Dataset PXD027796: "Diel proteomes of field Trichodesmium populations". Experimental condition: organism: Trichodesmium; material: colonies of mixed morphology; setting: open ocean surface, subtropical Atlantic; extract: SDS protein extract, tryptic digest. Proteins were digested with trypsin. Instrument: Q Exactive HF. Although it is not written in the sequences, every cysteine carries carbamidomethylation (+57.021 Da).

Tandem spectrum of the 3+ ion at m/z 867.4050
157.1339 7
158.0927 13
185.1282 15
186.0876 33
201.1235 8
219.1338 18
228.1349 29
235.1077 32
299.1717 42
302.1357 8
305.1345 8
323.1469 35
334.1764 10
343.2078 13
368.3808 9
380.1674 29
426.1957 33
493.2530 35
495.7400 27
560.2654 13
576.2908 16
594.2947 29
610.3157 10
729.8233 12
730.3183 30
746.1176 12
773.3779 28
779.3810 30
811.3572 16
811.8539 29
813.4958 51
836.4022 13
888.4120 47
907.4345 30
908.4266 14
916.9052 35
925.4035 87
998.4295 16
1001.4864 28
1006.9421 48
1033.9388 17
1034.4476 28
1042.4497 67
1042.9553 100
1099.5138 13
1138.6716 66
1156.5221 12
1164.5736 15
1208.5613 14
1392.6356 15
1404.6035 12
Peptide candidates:
  ANHGITGQGATEANNYIDYAINALS, carrying a sodium ion in place of a proton (+21.982 Da) at an undetermined site - 90%
Observed mass: 2599.193 Da
Matched peaks: 1042.96 = b20 2+ isotope, 925.40 = b18 2+, 1042.45 = b20 2+, 1006.94 = b19 2+, 888.41 = y8, 299.17 = internal AIN, 916.91 = b18-NH3 2+, 493.25 = b5, 323.15 = b3, 186.09 = b2, 235.11 = internal YA, 779.38 = b8, 907.43 = b10, 594.29 = b6, 380.17 = b4, 228.13 = internal IN, 1001.49 = y9, 1034.45 = b20-NH3 2+ isotope, 495.74 = b11-H2O 2+, 219.13 = y2, 1033.94 = b20-NH3 2+, 576.29 = b6-H2O, 998.43 = b19-NH3 2+, 1392.64 = y12, 185.13 = internal AI, 1164.57 = y10, 1208.56 = b13, 158.09 = a2, 560.27 = b12-H2O 2+, 836.40 = b9, 201.12 = y2-H2O, 305.13 = b3-H2O, 302.14 = internal ATE, 157.13 = internal AI-CO